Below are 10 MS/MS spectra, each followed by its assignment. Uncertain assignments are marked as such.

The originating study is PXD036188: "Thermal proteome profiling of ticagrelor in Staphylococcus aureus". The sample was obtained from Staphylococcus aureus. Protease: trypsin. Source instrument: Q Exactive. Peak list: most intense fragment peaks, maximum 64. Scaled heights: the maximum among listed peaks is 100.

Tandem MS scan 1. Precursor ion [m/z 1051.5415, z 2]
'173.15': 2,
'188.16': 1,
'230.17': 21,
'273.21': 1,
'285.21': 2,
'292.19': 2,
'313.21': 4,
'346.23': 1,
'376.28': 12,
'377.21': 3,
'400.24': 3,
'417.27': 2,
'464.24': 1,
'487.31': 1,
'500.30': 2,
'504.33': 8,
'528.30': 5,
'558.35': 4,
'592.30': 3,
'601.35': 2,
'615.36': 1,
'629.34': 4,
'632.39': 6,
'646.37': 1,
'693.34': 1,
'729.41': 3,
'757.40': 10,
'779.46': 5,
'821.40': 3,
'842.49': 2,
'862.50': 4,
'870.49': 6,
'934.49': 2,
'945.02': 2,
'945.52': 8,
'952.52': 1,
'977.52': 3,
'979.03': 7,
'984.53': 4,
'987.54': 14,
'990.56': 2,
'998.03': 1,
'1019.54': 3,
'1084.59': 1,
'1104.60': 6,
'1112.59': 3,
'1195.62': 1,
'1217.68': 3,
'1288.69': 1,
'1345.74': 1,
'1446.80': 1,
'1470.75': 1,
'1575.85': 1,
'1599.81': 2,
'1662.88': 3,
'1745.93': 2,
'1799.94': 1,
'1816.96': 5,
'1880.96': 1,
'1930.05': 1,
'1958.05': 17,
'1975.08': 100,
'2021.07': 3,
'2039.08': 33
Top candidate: [+229.1629]-M[+15.9949]SQTQINQM[+15.9949]FQQK[+229.1629]
Estimated confidence: strong, 90%
Chemical formula: C83[13C]8H150N22[15N]2O28S2; Monoisotopic mass: 2101.0702 Da
Ions assigned: 230.17: cleaved tag, 376.28: y1, 377.21: b1, 400.24: b2-CH4SO, 464.24: b2, 487.31: y2-NH3, 504.33: y2, 528.30: b3-CH4SO, 592.30: b3, 615.36: y3-NH3, 629.34: b4-CH4SO, 632.39: y3, 693.34: b4, 757.40: b5-CH4SO, 779.46: y4, 821.40: b5, 862.50: y5-CH4SO, 870.49: b6-CH4SO, 934.49: b6, 984.53: b7-CH4SO, 990.56: y6-CH4SO, 1019.54: prec-CH4SO^2, 1104.60: y7-CH4SO, 1112.59: b8-CH4SO, 1217.68: y8-CH4SO, 1345.74: y9-CH4SO, 1446.80: y10-CH4SO

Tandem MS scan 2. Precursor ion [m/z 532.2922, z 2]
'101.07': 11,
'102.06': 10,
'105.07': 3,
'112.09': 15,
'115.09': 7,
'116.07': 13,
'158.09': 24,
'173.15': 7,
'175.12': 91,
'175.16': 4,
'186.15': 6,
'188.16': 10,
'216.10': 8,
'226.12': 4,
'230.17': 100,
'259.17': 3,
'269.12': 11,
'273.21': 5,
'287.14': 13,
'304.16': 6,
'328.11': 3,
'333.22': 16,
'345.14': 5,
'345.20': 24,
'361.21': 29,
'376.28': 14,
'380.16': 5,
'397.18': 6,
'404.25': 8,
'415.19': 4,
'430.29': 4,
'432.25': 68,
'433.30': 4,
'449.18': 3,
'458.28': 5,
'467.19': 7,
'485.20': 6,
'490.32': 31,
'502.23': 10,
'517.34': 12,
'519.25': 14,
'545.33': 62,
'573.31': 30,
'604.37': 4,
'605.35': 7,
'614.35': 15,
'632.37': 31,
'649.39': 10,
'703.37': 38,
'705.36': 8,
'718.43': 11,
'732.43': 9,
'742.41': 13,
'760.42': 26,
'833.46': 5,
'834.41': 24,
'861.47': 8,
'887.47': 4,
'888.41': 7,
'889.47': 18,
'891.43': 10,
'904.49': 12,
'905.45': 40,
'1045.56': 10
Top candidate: [+229.1629]-MAISQER
Estimated confidence: very strong, 99%
Chemical formula: C41[13C]4H79N12[15N]O14S; Monoisotopic mass: 1062.5695 Da
Ions assigned: 101.07: imm Q, 102.06: imm E, 112.09: imm R-NH3, 158.09: y1-NH3, 175.12: y1, 216.10: internal SQ, 230.17: cleaved tag, 287.14: y2-NH3, 304.16: y2, 333.22: a1, 345.14: internal SQE, 361.21: b1, 404.25: a2, 415.19: y3-NH3, 432.25: b2, 502.23: y4-NH3, 517.34: a3, 519.25: y4, 545.33: b3, 604.37: a4, 614.35: b4-H2O, 632.37: b4, 703.37: y6, 732.43: a5, 742.41: b5-H2O, 760.42: b5, 861.47: a6, 889.47: b6

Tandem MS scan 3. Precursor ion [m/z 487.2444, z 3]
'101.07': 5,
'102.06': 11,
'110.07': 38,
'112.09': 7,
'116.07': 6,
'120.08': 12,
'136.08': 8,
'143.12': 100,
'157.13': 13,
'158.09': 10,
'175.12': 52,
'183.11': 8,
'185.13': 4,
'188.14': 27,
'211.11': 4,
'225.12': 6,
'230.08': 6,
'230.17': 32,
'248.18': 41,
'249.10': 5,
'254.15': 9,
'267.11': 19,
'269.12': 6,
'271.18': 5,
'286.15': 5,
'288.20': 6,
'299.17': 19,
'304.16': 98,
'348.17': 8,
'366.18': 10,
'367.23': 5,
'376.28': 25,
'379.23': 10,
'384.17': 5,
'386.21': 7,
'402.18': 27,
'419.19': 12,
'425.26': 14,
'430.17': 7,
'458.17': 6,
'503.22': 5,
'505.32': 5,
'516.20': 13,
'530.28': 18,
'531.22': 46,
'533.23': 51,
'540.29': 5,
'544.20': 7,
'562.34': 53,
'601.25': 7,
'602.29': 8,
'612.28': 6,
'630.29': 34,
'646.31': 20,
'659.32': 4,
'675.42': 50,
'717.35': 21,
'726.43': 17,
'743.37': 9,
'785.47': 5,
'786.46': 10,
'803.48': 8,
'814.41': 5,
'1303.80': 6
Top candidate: [+229.1629]-GAGDENFDHLR
Estimated confidence: strong, 90%
Chemical formula: C59[13C]4H95N18[15N]O21; Monoisotopic mass: 1458.7054 Da
Ions assigned: 102.06: imm E, 110.07: imm H, 112.09: imm R-NH3, 120.08: imm F, 158.09: y1-NH3, 175.12: y1, 230.17: cleaved tag, 271.18: y2-NH3, 288.20: y2, 425.26: y3, 530.28: b4, 540.29: y4, 659.32: b5

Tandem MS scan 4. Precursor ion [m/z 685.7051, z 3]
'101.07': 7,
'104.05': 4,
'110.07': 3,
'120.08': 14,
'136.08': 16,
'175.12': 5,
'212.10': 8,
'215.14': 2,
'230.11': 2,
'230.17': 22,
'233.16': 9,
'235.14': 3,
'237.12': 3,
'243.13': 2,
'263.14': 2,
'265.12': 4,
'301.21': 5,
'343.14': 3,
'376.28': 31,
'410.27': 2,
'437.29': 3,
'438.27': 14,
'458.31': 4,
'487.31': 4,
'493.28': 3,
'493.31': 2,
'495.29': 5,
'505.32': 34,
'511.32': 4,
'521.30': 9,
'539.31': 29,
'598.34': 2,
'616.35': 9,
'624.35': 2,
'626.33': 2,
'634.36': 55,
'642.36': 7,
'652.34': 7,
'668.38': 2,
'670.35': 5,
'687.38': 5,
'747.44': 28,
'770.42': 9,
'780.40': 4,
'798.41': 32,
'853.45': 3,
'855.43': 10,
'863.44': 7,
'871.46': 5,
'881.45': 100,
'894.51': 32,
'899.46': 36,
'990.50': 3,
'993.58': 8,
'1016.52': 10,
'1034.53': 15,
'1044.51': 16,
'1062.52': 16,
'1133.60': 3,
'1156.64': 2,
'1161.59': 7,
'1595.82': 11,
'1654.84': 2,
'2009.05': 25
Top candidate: [+229.1629]-AHTMQTYVFIEEK[+229.1629]
Estimated confidence: very strong, 99%
Chemical formula: C88[13C]8H149N19[15N]2O26S; Monoisotopic mass: 2054.0912 Da
Ions assigned: 101.07: imm Q, 104.05: imm M, 110.07: imm H, 120.08: imm F, 136.08: imm Y, 212.10: internal QT-H2O, 215.14: internal IE-CO, 230.11: internal QT, 230.17: cleaved tag, 235.14: internal YV-CO, 237.12: internal TY-CO, 243.13: internal IE, 263.14: internal YV, 265.12: internal TY, 301.21: b1, 376.28: y1, 410.27: a2, 438.27: b2, 487.31: y2-H2O, 505.32: y2, 511.32: a3, 521.30: b3-H2O, 539.31: b3, 616.35: y3-H2O, 634.36: y3, 642.36: a4, 652.34: b4-H2O, 670.35: b4, 747.44: y4, 770.42: a5, 780.40: b5-H2O, 798.41: b5, 871.46: a6, 881.45: b6-H2O, 894.51: y5, 899.46: b6, 993.58: y6, 1034.53: a7, 1044.51: b7-H2O, 1062.52: b7, 1133.60: a8, 1156.64: y7, 1161.59: b8

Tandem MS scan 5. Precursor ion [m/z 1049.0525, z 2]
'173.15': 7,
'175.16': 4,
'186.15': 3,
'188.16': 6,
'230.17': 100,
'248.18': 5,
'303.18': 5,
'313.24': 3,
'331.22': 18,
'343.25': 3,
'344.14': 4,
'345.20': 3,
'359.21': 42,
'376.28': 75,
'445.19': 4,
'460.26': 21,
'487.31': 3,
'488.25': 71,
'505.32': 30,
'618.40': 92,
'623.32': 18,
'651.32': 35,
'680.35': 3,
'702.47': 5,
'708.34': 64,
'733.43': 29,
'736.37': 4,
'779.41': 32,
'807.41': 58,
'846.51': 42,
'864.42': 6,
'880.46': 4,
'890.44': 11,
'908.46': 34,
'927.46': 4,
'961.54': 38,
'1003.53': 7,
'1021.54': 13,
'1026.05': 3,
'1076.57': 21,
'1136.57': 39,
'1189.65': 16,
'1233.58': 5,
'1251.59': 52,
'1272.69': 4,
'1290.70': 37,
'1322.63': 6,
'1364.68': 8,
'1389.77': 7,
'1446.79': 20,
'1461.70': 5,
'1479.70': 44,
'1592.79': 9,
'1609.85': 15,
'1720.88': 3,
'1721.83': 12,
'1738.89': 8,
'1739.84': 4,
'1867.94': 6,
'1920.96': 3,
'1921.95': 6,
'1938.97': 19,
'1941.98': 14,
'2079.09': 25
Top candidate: [+229.1629]-EEYGVTLDDIDLEK[+229.1629]
Estimated confidence: very strong, 99%
Chemical formula: C87[13C]8H151N17[15N]2O33; Monoisotopic mass: 2096.0931 Da
Ions assigned: 230.17: cleaved tag, 331.22: a1, 344.14: internal LDD, 359.21: b1, 376.28: y1, 445.19: internal TLDD, 460.26: a2, 487.31: y2-H2O, 488.25: b2, 505.32: y2, 618.40: y3, 623.32: a3, 651.32: b3, 680.35: a4, 708.34: b4, 733.43: y4, 779.41: a5, 807.41: b5, 846.51: y5, 880.46: a6, 890.44: b6-H2O, 908.46: b6, 961.54: y6, 1003.53: b7-H2O, 1021.54: b7, 1076.57: y7, 1136.57: b8, 1189.65: y8, 1233.58: b9-H2O, 1251.59: b9, 1272.69: y9-H2O, 1290.70: y9, 1364.68: b10, 1389.77: y10, 1446.79: y11, 1461.70: b11-H2O, 1479.70: b11, 1592.79: b12, 1609.85: y12, 1720.88: y13-H2O, 1721.83: b13, 1738.89: y13

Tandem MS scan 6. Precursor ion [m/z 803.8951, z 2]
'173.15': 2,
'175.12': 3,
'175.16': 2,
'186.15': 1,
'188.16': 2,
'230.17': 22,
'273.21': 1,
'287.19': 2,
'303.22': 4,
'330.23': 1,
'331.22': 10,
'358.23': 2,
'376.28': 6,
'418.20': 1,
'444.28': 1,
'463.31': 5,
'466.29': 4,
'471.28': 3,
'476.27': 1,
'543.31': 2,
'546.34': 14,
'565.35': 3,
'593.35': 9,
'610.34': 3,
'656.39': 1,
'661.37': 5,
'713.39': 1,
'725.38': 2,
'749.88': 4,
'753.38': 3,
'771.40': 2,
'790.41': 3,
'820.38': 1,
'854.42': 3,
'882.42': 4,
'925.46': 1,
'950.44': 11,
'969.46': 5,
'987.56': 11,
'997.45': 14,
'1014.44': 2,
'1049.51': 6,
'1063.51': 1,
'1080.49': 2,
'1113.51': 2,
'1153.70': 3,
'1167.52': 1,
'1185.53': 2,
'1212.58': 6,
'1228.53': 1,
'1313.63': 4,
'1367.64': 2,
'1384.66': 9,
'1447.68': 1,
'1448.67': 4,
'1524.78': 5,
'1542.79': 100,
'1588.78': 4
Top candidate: [+229.1629]-TYVC[+57.0215]EDM[+15.9949]SK[+229.1629]
Estimated confidence: very strong, 99%
Chemical formula: C62[13C]8H113N13[15N]2O23S2; Monoisotopic mass: 1605.7784 Da
Ions assigned: 230.17: cleaved tag, 303.22: a1, 331.22: b1, 376.28: y1, 463.31: y2, 466.29: a2, 476.27: b2-H2O, 546.34: y3-CH4SO, 565.35: a3, 593.35: b3, 610.34: y3, 661.37: y4-CH4SO, 753.38: b4, 790.41: y5-CH4SO, 854.42: a5, 882.42: b5, 950.44: y6-CH4SO, 969.46: a6, 997.45: b6, 1014.44: y6, 1049.51: y7-CH4SO, 1080.49: b7-CH4SO, 1113.51: y7, 1167.52: b8-CH4SO, 1212.58: y8-CH4SO

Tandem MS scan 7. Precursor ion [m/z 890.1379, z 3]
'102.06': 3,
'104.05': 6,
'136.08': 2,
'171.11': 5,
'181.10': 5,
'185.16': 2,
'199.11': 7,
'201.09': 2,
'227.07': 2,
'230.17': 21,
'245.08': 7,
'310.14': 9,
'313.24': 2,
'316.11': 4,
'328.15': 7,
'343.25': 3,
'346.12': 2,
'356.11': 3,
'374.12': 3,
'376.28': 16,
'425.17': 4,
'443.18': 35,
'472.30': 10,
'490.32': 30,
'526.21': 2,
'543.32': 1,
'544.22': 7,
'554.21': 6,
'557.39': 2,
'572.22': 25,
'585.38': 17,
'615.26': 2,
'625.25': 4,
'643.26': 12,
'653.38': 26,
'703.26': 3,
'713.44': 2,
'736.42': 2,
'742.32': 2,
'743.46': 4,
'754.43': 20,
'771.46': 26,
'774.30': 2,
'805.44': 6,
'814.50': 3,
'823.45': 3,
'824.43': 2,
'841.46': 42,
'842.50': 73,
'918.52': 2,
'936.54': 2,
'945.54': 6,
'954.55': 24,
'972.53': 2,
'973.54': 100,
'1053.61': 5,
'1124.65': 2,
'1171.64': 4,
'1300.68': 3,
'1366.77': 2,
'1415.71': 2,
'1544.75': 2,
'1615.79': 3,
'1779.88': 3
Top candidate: [+229.1629]-LELWAMPTEDEAVISTYNK[+229.1629]
Estimated confidence: very strong, 99%
Chemical formula: C115[13C]8H192N24[15N]2O37S; Monoisotopic mass: 2667.3872 Da
Ions assigned: 102.06: imm E, 104.05: imm M, 136.08: imm Y, 171.11: internal AV, 181.10: internal PT-H2O, 199.11: internal PT, 201.09: internal EA, 227.07: internal ED-H2O, 230.17: cleaved tag, 245.08: internal ED, 310.14: internal PTE-H2O, 316.11: internal DEA, 328.15: internal PTE, 343.25: b1, 346.12: internal TED, 356.11: internal EDE-H2O, 374.12: internal EDE, 376.28: y1, 443.18: internal PTED, 472.30: b2, 490.32: y2, 557.39: a3, 572.22: internal PTEDE, 585.38: b3, 643.26: internal PTEDEA, 653.38: y3, 736.42: y4-H2O, 743.46: a4, 754.43: y4, 771.46: b4, 814.50: a5, 823.45: y5-H2O, 824.43: y5-NH3, 841.46: y5, 842.50: b5, 936.54: y6-H2O, 945.54: a6, 954.55: y6, 973.54: b6, 1053.61: y7, 1124.65: y8, 1171.64: b8, 1300.68: b9, 1415.71: b10, 1544.75: b11, 1615.79: b12

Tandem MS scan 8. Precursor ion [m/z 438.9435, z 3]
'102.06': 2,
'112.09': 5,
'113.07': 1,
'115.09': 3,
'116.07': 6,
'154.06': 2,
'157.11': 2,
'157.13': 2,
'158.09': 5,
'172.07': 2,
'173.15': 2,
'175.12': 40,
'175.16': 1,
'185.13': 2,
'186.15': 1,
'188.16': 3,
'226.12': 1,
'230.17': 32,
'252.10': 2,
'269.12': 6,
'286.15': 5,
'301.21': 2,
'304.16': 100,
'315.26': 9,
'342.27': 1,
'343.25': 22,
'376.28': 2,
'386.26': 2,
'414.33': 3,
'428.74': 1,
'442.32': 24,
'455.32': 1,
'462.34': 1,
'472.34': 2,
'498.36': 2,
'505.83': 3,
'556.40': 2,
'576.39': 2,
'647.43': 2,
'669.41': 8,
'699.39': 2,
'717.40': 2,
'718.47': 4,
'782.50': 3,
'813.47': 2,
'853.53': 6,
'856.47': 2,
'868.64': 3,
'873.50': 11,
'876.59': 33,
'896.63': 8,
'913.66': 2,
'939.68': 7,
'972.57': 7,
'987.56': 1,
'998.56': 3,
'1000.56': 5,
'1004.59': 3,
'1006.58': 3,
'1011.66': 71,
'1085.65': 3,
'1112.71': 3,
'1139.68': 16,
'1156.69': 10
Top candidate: [+229.1629]-IVPK[+229.1629]DER
Estimated confidence: weak, 50%
Other candidates: [+229.1629]-LVPK[+229.1629]DER - weak, 50%
I/L variants: identical fragment masses.
Ions assigned under the best match: 102.06: imm E, 112.09: imm R-NH3, 157.11: y1-H2O, 158.09: y1-NH3, 175.12: y1, 230.17: cleaved tag, 286.15: y2-H2O, 304.16: y2, 315.26: a1, 343.25: b1, 414.33: a2, 428.74: y5-NH3^2, 442.32: b2, 455.32: internal PK[+229.1629], 669.41: internal VPK[+229.1629]D, 699.39: internal PK[+229.1629]DE, 856.47: y5-NH3, 868.64: a4, 873.50: y5, 896.63: b4, 972.57: y6, 1011.66: b5

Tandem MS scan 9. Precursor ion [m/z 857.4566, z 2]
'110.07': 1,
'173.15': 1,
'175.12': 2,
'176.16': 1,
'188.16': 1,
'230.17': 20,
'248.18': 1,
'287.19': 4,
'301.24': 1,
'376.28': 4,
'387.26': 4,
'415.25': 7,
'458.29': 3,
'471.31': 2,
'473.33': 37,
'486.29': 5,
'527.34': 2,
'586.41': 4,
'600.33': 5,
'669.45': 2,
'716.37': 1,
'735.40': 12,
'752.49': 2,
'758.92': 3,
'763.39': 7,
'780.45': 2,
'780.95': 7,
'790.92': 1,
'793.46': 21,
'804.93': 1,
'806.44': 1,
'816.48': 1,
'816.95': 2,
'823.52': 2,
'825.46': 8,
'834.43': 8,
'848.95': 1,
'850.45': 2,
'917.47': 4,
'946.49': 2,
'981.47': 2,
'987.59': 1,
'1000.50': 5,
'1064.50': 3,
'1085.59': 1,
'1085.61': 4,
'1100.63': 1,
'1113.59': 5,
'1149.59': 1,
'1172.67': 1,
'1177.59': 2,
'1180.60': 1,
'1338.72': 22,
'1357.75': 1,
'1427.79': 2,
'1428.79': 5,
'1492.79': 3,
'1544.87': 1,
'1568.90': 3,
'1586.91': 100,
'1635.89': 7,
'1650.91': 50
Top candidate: [+229.1629]-GQAGGYAM[+15.9949]M[+15.9949]LPK[+229.1629]
Estimated confidence: very strong, 99%
Chemical formula: C69[13C]8H126N16[15N]2O21S2; Monoisotopic mass: 1712.8995 Da
Ions assigned: 230.17: cleaved tag, 287.19: b1, 376.28: y1, 387.26: a2, 415.25: b2, 458.29: a3, 473.33: y2, 486.29: b3, 586.41: y3, 600.33: b5, 669.45: y4-CH4SO, 735.40: a6, 763.39: b6, 806.44: a7, 816.48: y5-CH4SO, 825.46: prec-CH4SO^2, 834.43: b7, 848.95: prec-NH3^2, 917.47: b8-CH4SO, 981.47: b8, 1064.50: b9-CH4SO, 1177.59: b10-CH4SO

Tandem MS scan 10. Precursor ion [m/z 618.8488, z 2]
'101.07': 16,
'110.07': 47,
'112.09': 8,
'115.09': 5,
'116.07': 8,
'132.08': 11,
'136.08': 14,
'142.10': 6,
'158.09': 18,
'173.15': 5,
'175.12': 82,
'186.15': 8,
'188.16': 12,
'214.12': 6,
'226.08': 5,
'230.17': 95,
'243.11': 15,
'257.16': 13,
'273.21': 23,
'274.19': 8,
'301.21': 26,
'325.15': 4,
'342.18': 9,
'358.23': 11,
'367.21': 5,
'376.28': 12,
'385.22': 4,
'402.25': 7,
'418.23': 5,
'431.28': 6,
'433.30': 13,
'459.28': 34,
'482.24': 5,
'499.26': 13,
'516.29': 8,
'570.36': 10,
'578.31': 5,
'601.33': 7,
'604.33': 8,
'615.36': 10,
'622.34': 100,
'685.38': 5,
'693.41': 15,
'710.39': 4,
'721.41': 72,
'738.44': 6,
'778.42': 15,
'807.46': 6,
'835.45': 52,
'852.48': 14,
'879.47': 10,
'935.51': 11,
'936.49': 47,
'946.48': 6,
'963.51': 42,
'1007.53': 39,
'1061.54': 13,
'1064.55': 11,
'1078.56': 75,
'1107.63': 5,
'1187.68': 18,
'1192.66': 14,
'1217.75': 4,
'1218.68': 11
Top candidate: [+229.1629]-AGTYVNQVR
Estimated confidence: very strong, 99%
Chemical formula: C51[13C]4H90N15[15N]O16; Monoisotopic mass: 1235.6825 Da
Ions assigned: 101.07: imm Q, 112.09: imm R-NH3, 136.08: imm Y, 158.09: y1-NH3, 175.12: y1, 214.12: internal VN, 230.17: cleaved tag, 243.11: internal NQ, 257.16: y2-NH3, 273.21: a1, 274.19: y2, 301.21: b1, 342.18: internal VNQ, 358.23: b2, 385.22: y3-NH3, 402.25: y3, 431.28: a3, 459.28: b3, 499.26: y4-NH3, 516.29: y4, 604.33: b4-H2O, 615.36: y5, 622.34: b4, 693.41: a5, 721.41: b5, 778.42: y6, 807.46: a6, 835.45: b6, 879.47: y7, 935.51: a7, 936.49: y8, 946.48: b7-NH3, 963.51: b7